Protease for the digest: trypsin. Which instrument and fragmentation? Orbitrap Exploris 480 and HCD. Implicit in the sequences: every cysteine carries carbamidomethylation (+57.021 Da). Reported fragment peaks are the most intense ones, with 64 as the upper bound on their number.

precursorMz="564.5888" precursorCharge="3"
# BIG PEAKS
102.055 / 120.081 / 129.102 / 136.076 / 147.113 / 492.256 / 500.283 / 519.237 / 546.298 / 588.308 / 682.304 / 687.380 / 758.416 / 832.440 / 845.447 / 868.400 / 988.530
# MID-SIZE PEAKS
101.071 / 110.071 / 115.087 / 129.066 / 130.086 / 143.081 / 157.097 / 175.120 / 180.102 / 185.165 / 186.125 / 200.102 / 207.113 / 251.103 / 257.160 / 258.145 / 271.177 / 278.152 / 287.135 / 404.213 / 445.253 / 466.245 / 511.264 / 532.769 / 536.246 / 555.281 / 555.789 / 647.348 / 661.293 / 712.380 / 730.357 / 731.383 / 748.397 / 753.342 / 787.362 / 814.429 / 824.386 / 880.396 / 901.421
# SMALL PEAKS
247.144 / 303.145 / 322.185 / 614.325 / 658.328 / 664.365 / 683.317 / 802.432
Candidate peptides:
1. FDKSFNEAAYN(deam)GAEK [strong]
Calculated monoisotopic mass: 1690.7475 Da
Explained peaks: 102.06 -> imm E, 120.08 -> imm F, 129.10 -> y1-H2O, 130.09 -> y1-NH3, 136.08 -> imm Y, 147.11 -> y1, 258.15 -> y2-H2O, 404.21 -> y4, 519.24 -> y5, 682.30 -> y6, 753.34 -> y7, 824.39 -> y8